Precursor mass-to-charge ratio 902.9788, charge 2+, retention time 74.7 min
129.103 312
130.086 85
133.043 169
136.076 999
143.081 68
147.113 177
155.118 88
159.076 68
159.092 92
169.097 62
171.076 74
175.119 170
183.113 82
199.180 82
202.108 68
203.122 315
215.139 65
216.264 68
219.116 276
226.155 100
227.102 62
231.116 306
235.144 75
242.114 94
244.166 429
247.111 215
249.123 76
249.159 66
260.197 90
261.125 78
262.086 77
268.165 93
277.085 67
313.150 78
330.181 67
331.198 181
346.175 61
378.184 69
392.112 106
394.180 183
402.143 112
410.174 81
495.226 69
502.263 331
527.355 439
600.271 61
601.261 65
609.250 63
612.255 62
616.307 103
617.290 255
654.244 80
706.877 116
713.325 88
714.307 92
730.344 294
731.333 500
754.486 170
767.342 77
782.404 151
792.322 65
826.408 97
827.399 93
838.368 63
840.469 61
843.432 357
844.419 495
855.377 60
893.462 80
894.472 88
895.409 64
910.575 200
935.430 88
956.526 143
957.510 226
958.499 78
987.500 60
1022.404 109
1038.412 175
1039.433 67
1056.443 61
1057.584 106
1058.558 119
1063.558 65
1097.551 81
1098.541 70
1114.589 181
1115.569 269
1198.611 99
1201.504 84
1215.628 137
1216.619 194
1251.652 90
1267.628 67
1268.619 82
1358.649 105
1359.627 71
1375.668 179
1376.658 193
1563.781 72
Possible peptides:
- YVM[Oxidation]EDLQGVGGIPAVLK	near certain
Modifications: oxidation on M3; Calculated monoisotopic mass: 1803.9441 Da; Precursor error: -0.6 ppm; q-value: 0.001; Order not shown by the fragments: Y1-M3, E4-D5, L6-Q7, G8-V9, G10-I12, A14-V15
Labelled peaks: 147.113 -> y1, 260.197 -> y2, 527.355 -> y5, 754.486 -> y8, 910.575 -> y10, 410.174 -> b3, 654.244 -> b5, 1375.668 -> b13, 129.103 -> y1-H2O, 130.086 -> y1-NH3, 346.175 -> b3-CH4SO, 235.144 -> a2, 894.472 -> precursor-NH3++, 268.165 -> GIP internal, 392.112 -> M[Oxidation]ED internal, 136.076 -> imm(Y)

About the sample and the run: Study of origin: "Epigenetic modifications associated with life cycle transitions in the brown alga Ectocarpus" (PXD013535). The sample is from Ectocarpus siliculosus. The sample: strain: Ec32; material: histones from isolated nuclei; extract: acid-extracted histones, SDS-PAGE gel band, protease digest. Digestion enzyme: trypsin. The mass spectrometer used was Q Exactive HF-X, with HCD as the fragmentation method.